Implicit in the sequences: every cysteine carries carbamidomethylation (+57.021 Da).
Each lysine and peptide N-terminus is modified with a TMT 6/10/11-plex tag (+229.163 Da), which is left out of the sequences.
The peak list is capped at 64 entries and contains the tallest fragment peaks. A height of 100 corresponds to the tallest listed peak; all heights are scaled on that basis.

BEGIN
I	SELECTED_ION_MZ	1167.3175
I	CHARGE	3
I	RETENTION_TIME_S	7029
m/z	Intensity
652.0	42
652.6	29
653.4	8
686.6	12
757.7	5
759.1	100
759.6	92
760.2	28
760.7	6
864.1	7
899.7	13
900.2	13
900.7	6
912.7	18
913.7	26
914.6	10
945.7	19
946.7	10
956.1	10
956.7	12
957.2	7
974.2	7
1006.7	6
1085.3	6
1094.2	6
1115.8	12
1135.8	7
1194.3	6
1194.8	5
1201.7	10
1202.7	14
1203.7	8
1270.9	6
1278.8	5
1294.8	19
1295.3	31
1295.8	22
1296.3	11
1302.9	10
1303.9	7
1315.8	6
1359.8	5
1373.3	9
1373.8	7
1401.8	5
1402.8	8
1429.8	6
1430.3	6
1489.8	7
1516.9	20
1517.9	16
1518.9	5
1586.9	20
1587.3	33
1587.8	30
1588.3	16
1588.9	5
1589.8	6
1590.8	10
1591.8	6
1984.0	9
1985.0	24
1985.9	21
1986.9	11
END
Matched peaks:
ion	m/z
b7++	652.0
b9++	759.1
b11++	864.1
b12++	899.7
y9+	912.7
b13++	956.1
b14++	1006.7
y12+	1201.7
b20++	1294.8
b7+	1302.9
b7+ iso1	1303.9
a8+	1373.8
b9+	1516.9
b9+ iso1	1517.9
b26++	1586.9
y16+	1589.8
y20+	1984.0
Candidates, best first:
1. KYRIPADVDPLAITSSLSSDGVLTVNGPR (90%)
Formula: C149[13C]8H261N39[15N]2O48
Monoisotopic mass: 3498.9452 Da
Share of listed intensity explained: 33%
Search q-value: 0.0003
Protein: Alpha-crystallin B chain (CRYAB, P02510)
Order not fixed by the main ion series: K1-D7, V8-D9, P10-L11, S15-L17, S18-D20, G21-N26, G27-R29

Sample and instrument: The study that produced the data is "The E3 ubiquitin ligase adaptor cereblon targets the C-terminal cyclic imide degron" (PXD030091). Species in the dataset: Homo sapiens and Bos taurus. Conditions of this sample: material: eye lens; extract: tryptic peptides, high-pH reversed-phase fraction; fraction: 4. The digestion used trypsin. Instrument: Orbitrap Fusion Lumos (fragmentation by CID). MS2 resolution: low (0.5 m/z tolerance).